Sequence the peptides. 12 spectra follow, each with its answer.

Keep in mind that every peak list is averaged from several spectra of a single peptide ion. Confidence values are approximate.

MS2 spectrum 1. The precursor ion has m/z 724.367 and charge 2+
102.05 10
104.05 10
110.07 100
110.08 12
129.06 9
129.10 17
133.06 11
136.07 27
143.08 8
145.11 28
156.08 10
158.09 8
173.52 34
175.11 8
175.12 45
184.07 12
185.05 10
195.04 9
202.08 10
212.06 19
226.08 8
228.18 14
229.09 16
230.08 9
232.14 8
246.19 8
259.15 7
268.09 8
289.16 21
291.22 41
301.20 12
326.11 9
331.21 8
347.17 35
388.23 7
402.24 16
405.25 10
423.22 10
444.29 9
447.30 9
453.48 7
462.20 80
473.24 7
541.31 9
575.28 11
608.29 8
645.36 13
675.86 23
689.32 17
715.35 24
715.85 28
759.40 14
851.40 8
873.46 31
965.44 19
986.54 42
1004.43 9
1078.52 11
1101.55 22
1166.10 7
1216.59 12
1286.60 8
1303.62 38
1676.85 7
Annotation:
mz,ion
175.12,y(1)
331.21,y(3)
444.29,y(4)
645.36,y(6)
759.40,y(7)
873.46,y(8)
986.54,y(9)
1101.55,y(10)
1216.59,y(11)
232.14,b(1)
347.17,b(2)
462.20,b(3)
575.28,b(4)
689.32,b(5)
1004.43,b(8)
158.09,y(1)-NH3
541.31,y(5)-NH3
715.35,prec-H2O^2+
715.85,prec-NH3^2+
145.11,intact tag
Putative peptide: (itraq4)-SDDLNNSNIGVR 99%

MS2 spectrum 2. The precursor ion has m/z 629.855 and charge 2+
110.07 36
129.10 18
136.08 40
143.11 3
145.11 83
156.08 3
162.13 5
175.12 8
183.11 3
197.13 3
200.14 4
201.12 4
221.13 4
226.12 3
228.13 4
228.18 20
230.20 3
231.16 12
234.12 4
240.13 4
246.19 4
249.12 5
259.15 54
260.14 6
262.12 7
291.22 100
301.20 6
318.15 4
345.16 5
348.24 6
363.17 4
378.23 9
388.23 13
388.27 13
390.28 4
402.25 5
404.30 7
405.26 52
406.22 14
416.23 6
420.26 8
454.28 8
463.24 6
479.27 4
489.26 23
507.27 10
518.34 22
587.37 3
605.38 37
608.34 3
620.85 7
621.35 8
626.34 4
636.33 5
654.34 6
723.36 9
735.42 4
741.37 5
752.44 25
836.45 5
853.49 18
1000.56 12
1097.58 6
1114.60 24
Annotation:
mz,ion
291.22,y(1)
405.26,y(2)
518.34,y(3)
605.38,y(4)
752.44,y(5)
853.49,y(6)
1000.56,y(7)
259.15,b(1)
406.22,b(2)
507.27,b(3)
654.34,b(4)
741.37,b(5)
388.23,y(2)-NH3
587.37,y(4)-H2O
735.42,y(5)-NH3
489.26,b(3)-H2O
636.33,b(4)-H2O
723.36,b(5)-H2O
836.45,b(6)-H2O
231.16,a(1)
378.23,a(2)
479.27,a(3)
626.34,a(4)
620.85,prec-H2O^2+
621.35,prec-NH3^2+
183.11,internal SL-H2O
200.14,internal LN-CO
201.12,internal SL
221.13,internal FT-CO
228.13,internal LN
249.12,internal FT
145.11,intact tag
Putative peptide: (itraq4)-NFTFSLNK(itraq4) 99%

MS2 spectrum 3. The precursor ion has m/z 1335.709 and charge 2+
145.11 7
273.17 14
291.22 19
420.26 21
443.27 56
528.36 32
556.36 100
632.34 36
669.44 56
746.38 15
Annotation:
mz,ion
291.22,y(1)
420.26,y(2)
632.34,y(4)
746.38,y(5)
273.17,b(1)
443.27,b(3)
556.36,b(4)
669.44,b(5)
528.36,a(4)
145.11,intact tag
Putative peptide: (itraq4)-QLGIIPLLDPEDVFTENPDEK(itraq4) 90%

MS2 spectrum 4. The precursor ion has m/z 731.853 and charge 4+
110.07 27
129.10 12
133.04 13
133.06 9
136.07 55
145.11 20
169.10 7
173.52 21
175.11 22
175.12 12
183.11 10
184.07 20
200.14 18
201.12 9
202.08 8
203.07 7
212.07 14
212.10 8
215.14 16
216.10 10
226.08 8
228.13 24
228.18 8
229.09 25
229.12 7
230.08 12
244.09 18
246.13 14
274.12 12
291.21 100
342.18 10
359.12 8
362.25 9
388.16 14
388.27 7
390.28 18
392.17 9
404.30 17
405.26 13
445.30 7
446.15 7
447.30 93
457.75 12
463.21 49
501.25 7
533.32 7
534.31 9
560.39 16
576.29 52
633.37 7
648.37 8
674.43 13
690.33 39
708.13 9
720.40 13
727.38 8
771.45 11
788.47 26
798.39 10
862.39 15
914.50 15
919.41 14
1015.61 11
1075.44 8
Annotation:
mz,ion
291.21,y(1)
390.28,y(2)
447.30,y(3)
560.39,y(4)
674.43,y(5)
788.47,y(6)
1015.61,y(8)
392.17,b(2)
463.21,b(3)
576.29,b(4)
690.33,b(5)
771.45,y(6)-NH3
229.09,internal NGG
342.18,internal INN
359.12,internal DDQ
388.16,internal C(cam)IN
446.15,internal SDDQ
501.25,internal IC(cam)IN
133.04,Imm-C(cam)
145.11,intact tag
Putative peptide: (itraq4)-SC(cam)AINNGGC(cam)SDDQIC(cam)ININNIGVK(itraq4) 90%

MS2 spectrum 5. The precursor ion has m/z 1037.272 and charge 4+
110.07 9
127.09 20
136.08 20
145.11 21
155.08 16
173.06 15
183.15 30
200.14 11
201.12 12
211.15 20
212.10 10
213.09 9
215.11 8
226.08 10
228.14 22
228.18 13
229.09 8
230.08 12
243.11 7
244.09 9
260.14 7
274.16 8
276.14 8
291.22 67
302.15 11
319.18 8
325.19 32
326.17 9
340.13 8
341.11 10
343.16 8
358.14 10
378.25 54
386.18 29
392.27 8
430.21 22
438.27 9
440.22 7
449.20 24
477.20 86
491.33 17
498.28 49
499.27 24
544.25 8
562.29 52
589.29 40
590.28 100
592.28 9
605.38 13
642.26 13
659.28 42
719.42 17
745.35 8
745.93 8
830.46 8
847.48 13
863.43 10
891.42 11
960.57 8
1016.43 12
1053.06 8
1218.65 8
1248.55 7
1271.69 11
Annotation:
mz,ion
291.22,y(1)
378.25,y(2)
491.33,y(3)
605.38,y(4)
719.42,y(5)
847.48,y(6)
960.57,y(7)
1218.65,y(9)
745.93,y(10)^2+
1053.06,y(15)^2+
1271.69,y(19)^2+
830.46,y(6)-NH3
302.15,internal PGF
325.19,internal PLN
326.17,internal DPL
343.16,internal NDL
358.14,internal QND
430.21,internal PGFQ
438.27,internal PLNL
440.22,internal DPLN
544.25,internal PGFQN
659.28,internal PGFQND
145.11,intact tag
Putative peptide: (itraq4)-NGC(cam)IPGFQNDLEDPLNLNEEEIK(itraq4)EEIQNNLSK(itraq4) 90%

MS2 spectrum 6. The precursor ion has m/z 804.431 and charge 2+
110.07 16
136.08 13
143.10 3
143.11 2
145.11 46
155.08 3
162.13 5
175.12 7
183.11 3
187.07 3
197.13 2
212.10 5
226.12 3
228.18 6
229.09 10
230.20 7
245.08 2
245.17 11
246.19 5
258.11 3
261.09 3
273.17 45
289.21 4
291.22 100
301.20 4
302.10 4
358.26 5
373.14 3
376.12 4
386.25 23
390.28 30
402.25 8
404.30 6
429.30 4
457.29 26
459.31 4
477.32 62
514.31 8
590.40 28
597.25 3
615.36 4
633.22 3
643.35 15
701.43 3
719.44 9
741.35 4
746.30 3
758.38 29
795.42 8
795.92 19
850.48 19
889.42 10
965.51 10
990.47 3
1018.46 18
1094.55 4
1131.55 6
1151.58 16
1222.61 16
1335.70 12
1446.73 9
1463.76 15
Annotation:
mz,ion
291.22,y(1)
390.28,y(2)
477.32,y(3)
590.40,y(4)
719.44,y(5)
850.48,y(6)
965.51,y(7)
1094.55,y(8)
1151.58,y(9)
1222.61,y(10)
1335.70,y(11)
273.17,b(1)
386.25,b(2)
457.29,b(3)
514.31,b(4)
643.35,b(5)
758.38,b(6)
889.42,b(7)
1018.46,b(8)
1131.55,b(9)
459.31,y(3)-H2O
701.43,y(5)-H2O
741.35,b(6)-NH3
245.17,a(1)
358.26,a(2)
429.30,a(3)
615.36,a(5)
990.47,a(8)
795.42,prec-H2O^2+
795.92,prec-NH3^2+
187.07,internal GE
245.08,internal ED
258.11,internal AGE
261.09,internal ME
302.10,internal GED
373.14,internal AGED
376.12,internal EDM
145.11,intact tag
Putative peptide: (itraq4)-QLAGEDMEISVK(itraq4) 99%

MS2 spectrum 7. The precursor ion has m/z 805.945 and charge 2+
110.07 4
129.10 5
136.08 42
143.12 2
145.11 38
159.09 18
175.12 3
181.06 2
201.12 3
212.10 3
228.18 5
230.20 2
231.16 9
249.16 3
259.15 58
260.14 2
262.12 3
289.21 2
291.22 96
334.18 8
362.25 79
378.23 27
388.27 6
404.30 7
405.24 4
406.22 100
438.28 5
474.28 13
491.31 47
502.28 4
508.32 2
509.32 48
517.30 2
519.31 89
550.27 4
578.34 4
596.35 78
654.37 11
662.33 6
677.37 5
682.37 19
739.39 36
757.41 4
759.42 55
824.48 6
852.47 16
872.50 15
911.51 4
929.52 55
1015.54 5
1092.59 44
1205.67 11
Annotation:
mz,ion
291.22,y(1)
362.25,y(2)
509.32,y(3)
596.35,y(4)
759.42,y(5)
872.50,y(6)
929.52,y(7)
1092.59,y(8)
1205.67,y(9)
259.15,b(1)
406.22,b(2)
519.31,b(3)
682.37,b(4)
739.39,b(5)
852.47,b(6)
1015.54,b(7)
578.34,y(4)-H2O
911.51,y(7)-H2O
502.28,b(3)-NH3
231.16,a(1)
378.23,a(2)
491.31,a(3)
654.37,a(4)
824.48,a(6)
334.18,internal IYG
136.08,Imm-Y
145.11,intact tag
Putative peptide: (itraq4)-NFIYGLYSFAK(itraq4) 99%

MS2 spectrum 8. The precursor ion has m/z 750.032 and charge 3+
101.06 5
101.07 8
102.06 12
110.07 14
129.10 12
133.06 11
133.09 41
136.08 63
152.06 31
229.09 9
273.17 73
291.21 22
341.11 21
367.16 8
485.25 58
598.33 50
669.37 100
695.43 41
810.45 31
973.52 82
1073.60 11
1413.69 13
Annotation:
mz,ion
695.43,y(5)
810.45,y(6)
973.52,y(7)
273.17,b(1)
485.25,b(3)
598.33,b(4)
669.37,b(5)
101.07,Imm-Q
102.06,Imm-E
136.08,Imm-Y
Putative peptide: (itraq4)-QPDIAPS(ph)NEVYDFIIFR 90%

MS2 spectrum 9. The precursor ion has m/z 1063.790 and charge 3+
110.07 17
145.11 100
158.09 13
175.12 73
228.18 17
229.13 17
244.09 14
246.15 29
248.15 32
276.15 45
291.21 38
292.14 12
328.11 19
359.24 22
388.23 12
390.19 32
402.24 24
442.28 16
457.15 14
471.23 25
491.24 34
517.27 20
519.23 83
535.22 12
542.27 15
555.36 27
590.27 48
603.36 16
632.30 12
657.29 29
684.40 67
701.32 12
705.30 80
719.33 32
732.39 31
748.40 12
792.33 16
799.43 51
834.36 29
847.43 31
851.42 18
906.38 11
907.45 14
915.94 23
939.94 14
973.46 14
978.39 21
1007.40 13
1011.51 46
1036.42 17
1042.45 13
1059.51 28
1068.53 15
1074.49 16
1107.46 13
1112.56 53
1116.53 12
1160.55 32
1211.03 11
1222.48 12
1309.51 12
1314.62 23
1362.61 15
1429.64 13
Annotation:
mz,ion
175.12,y(1)
748.40,y(6)
276.15,b(1)
390.19,b(2)
519.23,b(3)
590.27,b(4)
705.30,b(5)
792.33,b(6)
978.39,b(8)
906.38,b(14)^2+
1007.40,b(16)^2+
158.09,y(1)-NH3
248.15,a(1)
491.24,a(3)
328.11,internal PDD
457.15,internal PDDE
517.27,internal DEK(itraq4)
632.30,internal DDEK(itraq4)
145.11,intact tag
Putative peptide: (itraq4)-MNEADSADSDDEK(itraq4)DSDTPDDELMISR 90%

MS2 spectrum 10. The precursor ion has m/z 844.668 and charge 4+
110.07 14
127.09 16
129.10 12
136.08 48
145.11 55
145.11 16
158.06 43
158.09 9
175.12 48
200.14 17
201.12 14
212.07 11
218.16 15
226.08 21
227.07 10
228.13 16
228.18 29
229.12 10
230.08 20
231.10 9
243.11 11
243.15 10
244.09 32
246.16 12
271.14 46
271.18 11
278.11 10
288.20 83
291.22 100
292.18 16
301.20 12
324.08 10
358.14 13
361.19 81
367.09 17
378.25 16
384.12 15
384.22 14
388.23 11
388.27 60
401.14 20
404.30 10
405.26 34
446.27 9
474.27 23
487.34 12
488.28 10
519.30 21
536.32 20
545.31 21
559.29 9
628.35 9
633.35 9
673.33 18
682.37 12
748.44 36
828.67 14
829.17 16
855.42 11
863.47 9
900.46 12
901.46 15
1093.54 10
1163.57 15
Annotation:
mz,ion
175.12,y(1)
288.20,y(2)
488.28,y(4)
748.44,y(6)
863.47,y(7)
1163.57,y(10)
246.16,b(1)
361.19,b(2)
474.27,b(3)
545.31,b(4)
158.09,y(1)-NH3
271.18,y(2)-NH3
628.35,b(5)-CH4SO
218.16,a(1)
446.27,a(3)
828.67,prec-CH4SO^4+
358.14,internal ENN
145.11,intact tag
Putative peptide: (itraq4)-TDIAM(ox)EFK(itraq4)NDENNNK(itraq4)GNEDFLAEIR 90%

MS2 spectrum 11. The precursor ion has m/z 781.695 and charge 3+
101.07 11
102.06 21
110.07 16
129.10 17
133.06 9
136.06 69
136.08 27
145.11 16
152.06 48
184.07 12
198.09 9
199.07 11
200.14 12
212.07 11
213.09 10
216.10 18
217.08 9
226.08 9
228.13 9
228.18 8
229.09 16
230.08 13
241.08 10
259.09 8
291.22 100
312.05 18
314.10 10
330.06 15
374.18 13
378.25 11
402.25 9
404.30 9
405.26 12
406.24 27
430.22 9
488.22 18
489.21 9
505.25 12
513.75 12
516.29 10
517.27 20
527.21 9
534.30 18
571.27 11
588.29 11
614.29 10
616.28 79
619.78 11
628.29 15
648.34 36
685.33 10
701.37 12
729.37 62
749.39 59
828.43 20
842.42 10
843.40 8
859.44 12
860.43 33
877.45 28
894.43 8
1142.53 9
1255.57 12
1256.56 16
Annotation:
mz,ion
291.22,y(1)
406.24,y(2)
534.30,y(3)
648.34,y(4)
749.39,y(5)
877.45,y(6)
374.18,b(2)
488.22,b(3)
616.28,b(4)
729.37,b(5)
828.43,b(6)
516.29,y(3)-H2O
517.27,y(3)-NH3
859.44,y(6)-H2O
860.43,y(6)-NH3
430.22,y(6)-H2O^2+
1255.57,b(10)-H3PO4
588.29,a(4)
701.37,a(5)
198.09,internal TN-H2O
200.14,internal NI-CO
216.10,internal TN
228.13,internal NI
230.08,internal DN
101.07,Imm-Q
102.06,Imm-E
145.11,intact tag
1256.56,b(10)-H3PO4 13C
Putative peptide: (itraq4)-NDNQLVS(ph)EDNIQTNQDK(itraq4) 99%

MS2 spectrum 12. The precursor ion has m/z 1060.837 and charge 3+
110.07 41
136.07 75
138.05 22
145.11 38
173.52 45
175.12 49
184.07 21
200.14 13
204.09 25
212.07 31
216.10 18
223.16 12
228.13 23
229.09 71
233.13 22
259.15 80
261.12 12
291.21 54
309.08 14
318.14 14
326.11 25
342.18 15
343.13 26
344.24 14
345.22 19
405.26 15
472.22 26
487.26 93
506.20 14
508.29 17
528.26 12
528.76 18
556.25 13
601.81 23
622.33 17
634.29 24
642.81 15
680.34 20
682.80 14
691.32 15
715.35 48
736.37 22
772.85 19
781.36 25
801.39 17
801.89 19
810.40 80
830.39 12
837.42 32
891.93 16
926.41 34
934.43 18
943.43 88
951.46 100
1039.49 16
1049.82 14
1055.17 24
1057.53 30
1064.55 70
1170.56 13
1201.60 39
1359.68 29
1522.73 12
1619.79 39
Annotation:
mz,ion
175.12,y(1)
345.22,y(3)
508.29,y(4)
622.33,y(5)
736.37,y(6)
837.42,y(7)
951.46,y(8)
1064.55,y(9)
1201.60,y(10)
1359.68,y(12)
680.34,y(12)^2+
1522.73,y(13)
1619.79,y(14)
810.40,y(14)^2+
891.93,y(15)^2+
259.15,b(1)
487.26,b(3)
715.35,b(5)
943.43,b(7)
1170.56,b(9)
934.43,y(8)-NH3
801.39,y(14)-H2O^2+
801.89,y(14)-NH3^2+
926.41,b(7)-NH3
1039.49,b(8)-NH3
344.24,a(2)
1055.17,prec-NH3^3+
200.14,internal NI-CO
216.10,internal NT
228.13,internal NI
229.09,internal NN
233.13,internal YP-CO
261.12,internal YP
318.14,internal PYG
342.18,internal NNI
343.13,internal NNN
506.20,internal NNNY
556.25,internal PYGTH
110.07,Imm-H
136.07,Imm-Y
145.11,intact tag
Putative peptide: (itraq4)-NIDNNNNINNNYPYGTHLNTNNYGLR 99%

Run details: The sample was obtained from Plasmodium falciparum. The data were collected using HCD fragmentation.